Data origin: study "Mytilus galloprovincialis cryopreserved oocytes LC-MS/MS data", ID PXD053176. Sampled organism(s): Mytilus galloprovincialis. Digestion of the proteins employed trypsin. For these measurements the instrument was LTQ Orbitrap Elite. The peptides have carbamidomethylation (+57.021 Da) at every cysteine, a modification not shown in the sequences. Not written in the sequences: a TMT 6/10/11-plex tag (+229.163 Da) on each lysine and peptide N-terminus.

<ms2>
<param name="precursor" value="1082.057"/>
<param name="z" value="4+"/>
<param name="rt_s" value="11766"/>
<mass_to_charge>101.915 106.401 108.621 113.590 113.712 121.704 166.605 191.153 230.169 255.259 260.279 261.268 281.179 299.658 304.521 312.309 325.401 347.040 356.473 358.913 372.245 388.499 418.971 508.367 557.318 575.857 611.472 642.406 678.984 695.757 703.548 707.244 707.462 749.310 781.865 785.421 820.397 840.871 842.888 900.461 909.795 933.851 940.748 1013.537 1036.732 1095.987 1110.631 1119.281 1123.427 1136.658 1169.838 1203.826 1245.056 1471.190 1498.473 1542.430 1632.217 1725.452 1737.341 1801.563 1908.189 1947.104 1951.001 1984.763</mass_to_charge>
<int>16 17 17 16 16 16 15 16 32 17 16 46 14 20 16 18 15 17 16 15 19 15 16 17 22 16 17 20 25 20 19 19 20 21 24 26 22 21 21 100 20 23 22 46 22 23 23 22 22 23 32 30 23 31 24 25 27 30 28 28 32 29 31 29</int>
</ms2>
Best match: AAQGIDDIPFGITSNTDIFKEYEM[Oxidation]ESDGVALFK
Confidence: possible
Identified fragments: cleaved tag 230.169, b2 372.245, b4 557.318, y4 707.462, b6 785.421, b7 900.461, b8 1013.537